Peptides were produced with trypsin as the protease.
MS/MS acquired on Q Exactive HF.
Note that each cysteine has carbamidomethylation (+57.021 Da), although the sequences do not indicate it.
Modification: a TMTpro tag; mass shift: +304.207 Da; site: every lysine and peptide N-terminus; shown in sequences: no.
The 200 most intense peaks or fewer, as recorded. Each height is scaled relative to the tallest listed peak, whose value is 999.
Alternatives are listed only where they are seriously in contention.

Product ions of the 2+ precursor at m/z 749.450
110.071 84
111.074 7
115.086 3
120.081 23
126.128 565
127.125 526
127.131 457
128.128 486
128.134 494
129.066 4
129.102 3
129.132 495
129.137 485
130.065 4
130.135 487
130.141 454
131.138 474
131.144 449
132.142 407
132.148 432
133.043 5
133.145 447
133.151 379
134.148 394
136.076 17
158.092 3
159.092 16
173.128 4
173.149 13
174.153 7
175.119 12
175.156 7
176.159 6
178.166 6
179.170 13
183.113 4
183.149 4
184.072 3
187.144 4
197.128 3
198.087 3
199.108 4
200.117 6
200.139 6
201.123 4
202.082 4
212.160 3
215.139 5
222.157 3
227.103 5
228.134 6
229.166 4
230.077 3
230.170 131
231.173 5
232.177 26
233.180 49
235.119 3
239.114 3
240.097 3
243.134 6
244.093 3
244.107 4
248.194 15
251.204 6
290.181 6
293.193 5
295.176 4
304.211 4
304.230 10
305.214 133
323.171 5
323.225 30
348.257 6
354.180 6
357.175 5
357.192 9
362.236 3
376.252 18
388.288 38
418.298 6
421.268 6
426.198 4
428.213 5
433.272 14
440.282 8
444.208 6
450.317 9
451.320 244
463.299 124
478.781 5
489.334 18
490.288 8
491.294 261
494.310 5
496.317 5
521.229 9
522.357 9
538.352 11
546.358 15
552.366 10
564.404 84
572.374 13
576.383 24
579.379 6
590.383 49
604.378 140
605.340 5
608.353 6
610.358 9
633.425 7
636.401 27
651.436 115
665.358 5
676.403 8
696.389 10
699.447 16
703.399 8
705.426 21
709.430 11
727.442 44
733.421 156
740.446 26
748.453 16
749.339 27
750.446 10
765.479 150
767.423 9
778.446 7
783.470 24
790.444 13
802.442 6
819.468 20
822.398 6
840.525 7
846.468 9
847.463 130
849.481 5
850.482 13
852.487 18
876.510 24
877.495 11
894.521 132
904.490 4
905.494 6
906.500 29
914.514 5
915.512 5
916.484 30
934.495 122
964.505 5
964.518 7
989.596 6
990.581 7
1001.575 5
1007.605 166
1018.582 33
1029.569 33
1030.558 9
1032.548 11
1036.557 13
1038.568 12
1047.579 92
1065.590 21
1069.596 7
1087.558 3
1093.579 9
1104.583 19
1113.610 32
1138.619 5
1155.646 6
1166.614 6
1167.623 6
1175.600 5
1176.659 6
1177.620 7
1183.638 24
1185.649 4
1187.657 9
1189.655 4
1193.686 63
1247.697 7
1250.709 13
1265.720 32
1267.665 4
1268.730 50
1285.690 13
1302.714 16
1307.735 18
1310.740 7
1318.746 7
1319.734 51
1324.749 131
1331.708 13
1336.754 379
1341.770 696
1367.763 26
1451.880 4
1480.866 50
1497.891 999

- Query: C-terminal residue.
  K, that is, lysine.

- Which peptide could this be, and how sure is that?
  WLENSLK, 99%

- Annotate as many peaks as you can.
  126.13 reporter
127.13 reporter
127.13 reporter
128.13 reporter
128.13 reporter
129.13 reporter
129.14 reporter
130.14 reporter
130.14 reporter
131.14 reporter
131.14 reporter
132.14 reporter
132.15 reporter
133.15 reporter
133.15 reporter
134.15 reporter
159.09 W immonium
305.21 whole tag
357.18 int LEN
444.21 int LENS
451.32 y1
463.30 a1
491.29 b1
564.40 y2
576.38 a2
604.38 b2
633.43 y3-18
651.44 y3
705.43 a3
733.42 b3
740.45 precursor-18^2
765.48 y4
819.47 a4
847.46 b4
876.51 y5-18
877.50 y5-17
894.52 y5
906.50 a5
916.48 b5-18
934.50 b5
989.60 y6-18
990.58 y6-17
1007.61 y6
1029.57 b6-18
1030.56 b6-17
1047.58 b6
1497.89 precursor

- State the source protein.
  Transportin 3 (Tnpo3, D4AAM0), residues 871 to 877.

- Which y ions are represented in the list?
  y1, y2, y3, y4, y5 and y6.

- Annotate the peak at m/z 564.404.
  The annotation at m/z 564.404 is y2, which stands for the last 2 residues (LK), charge 1+.